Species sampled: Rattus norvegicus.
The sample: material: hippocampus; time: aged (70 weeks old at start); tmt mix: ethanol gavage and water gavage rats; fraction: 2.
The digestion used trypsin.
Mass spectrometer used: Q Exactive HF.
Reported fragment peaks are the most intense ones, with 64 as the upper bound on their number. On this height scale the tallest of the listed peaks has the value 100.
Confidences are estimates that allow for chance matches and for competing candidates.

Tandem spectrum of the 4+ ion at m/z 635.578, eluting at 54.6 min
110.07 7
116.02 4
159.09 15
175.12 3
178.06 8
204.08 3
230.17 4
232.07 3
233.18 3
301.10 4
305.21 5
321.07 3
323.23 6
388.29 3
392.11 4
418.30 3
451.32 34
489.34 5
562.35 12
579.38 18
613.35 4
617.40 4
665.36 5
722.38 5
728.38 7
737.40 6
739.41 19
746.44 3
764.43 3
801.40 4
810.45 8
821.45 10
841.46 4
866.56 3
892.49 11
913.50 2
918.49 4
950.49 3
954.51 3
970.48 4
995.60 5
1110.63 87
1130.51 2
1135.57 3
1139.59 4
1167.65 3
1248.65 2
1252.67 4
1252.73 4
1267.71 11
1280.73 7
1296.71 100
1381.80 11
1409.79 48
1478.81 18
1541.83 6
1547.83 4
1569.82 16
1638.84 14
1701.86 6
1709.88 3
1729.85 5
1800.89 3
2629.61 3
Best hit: [+304.2071]-K[+304.2071]EEDWIC[+57.0215]C[+57.0215]AC[+57.0215]QK[+304.2071] (99%)
Formula: C90[13C]21H178N22[15N]6O32S3
Bond coverage: 10 of 11
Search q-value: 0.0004
Protein match: Myelin-associated oligodendrocyte basic protein (Mobp, Q63327)
Location: 56-67
Organism: Rattus norvegicus
Neutral mass: 2538.283 Da
Residues whose order the peaks leave open: K1-E2
Marked peaks:
159.09 imm W
204.08 internal C[+57.0215]A-CO
232.07 internal C[+57.0215]A
305.21 intact tag
321.07 internal C[+57.0215]C[+57.0215]
392.11 internal C[+57.0215]C[+57.0215]A
451.32 y1
562.35 y2-NH3
579.38 y2
722.38 y3-NH3
739.41 y3
810.45 y4
866.56 b2
970.48 y5
995.60 b3
1110.63 b4
1130.51 y6
1296.71 b5
1381.80 a6
1409.79 b6
1541.83 a7
1569.82 b7
1701.86 a8
1729.85 b8
1800.89 b9